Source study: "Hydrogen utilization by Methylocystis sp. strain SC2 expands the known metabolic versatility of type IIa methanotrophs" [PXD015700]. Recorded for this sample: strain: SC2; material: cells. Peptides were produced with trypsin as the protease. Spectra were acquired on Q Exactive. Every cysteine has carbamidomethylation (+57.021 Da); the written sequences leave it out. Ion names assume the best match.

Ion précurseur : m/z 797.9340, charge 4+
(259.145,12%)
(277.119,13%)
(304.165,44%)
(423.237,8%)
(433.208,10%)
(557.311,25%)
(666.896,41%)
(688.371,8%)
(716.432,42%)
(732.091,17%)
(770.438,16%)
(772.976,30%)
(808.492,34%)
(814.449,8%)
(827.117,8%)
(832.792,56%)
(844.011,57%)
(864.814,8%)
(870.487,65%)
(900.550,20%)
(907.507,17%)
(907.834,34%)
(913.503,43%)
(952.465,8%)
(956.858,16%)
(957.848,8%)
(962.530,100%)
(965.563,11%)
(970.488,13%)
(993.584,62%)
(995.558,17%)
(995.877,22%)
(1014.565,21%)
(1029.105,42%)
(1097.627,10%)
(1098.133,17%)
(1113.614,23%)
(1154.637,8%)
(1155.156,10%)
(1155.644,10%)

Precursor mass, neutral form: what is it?
M = (m/z − 1.00728) × 4 = 3187.707 Da.

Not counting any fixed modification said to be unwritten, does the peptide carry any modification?
No, none to report.

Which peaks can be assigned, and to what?
666.896 is y12++, 716.432 is y13++ +V, 772.976 is y14++ +L, 808.492 is y15++ +A, 844.011 is y16++ +A, 900.550 is y17++ +I, 993.584 is y19++ +GE, 1029.105 is y20++ +A, 1097.627 is y21++ +H, 732.091 is y21+++, 832.792 is y24+++ +GMN, 870.487 is y25+++ +L, 913.503 is y26+++ +E, 962.530 is y27+++ +F, 304.165 is b3 +FGV, 277.119 is int FE, 433.208 is int GVFE, 1098.133 is y21++ isotope

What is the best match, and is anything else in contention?
FGVFELGMNHAGEIAALVAQVRPHVAVVTR, 0.99

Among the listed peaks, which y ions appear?
y12, y13, y14, y15, y16, y17, y19, y20, y21, y24, y25, y26 and y27.